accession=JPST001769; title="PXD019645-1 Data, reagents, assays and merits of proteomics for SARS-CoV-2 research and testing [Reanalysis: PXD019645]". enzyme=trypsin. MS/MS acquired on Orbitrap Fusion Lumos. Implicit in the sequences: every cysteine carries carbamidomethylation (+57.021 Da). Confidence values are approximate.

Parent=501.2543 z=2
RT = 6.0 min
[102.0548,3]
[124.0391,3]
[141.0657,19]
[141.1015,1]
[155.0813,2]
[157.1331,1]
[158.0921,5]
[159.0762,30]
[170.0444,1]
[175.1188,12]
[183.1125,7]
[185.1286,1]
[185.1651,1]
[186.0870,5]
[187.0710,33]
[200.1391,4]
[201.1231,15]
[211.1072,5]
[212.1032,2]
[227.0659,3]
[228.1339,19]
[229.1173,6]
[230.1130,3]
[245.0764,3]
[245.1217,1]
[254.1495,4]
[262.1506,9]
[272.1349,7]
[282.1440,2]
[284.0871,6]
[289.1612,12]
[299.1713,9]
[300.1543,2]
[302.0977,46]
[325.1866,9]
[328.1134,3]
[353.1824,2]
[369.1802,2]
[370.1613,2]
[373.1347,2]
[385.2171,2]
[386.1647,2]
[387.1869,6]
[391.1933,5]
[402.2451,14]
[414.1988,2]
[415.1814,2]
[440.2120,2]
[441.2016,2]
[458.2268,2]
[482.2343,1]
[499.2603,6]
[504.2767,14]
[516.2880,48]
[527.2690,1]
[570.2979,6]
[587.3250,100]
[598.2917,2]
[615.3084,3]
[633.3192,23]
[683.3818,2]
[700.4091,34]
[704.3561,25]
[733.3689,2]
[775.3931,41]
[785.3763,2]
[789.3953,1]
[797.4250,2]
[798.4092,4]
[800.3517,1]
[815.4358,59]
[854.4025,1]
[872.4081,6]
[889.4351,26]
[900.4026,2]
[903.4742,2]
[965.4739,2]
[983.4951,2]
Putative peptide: GEDLANINR, probability 0.99
Modifications: none
Chemical formula: C40H68N14O16
Theoretical neutral mass: 1000.4938 Da
Cleavages seen: 7 of 8
Precursor neutral mass: 1000.494 Da
Residues the ladder does not order: G1-E2
Fragment matches:
y5	587.3250
y7	815.4358
y4	516.2880
b3	302.0977
y6	700.4091
b2	187.0710
a2	159.0762
DL-CO internal	201.1231
y3	402.2451
y2	289.1612
y1	175.1188
y2-NH3	272.1349
y4-NH3	499.2603
b3-H2O	284.0871
DL internal	229.1173
a4	387.1869
y5-NH3	570.2979
AN internal	186.0870
y1-NH3	158.0921
y7-NH3	798.4092
immonium E	102.0548
ED internal	245.0764
ED-H2O internal	227.0659
DLA internal	300.1543
y3-NH3	385.2171
y7-H2O	797.4250
y6-NH3	683.3818
DLAN internal	414.1988
b4	415.1814
LA-CO internal	157.1331
LA internal	185.1286
Likely interfering peptide: INAAEIESR (2+, m/z 501.76): b2 228.1339, y2 262.1506, b3 299.1713, y3 391.1933, y4 504.2767, y5 633.3192, y6 704.3561, y7 775.3931, y8 889.4351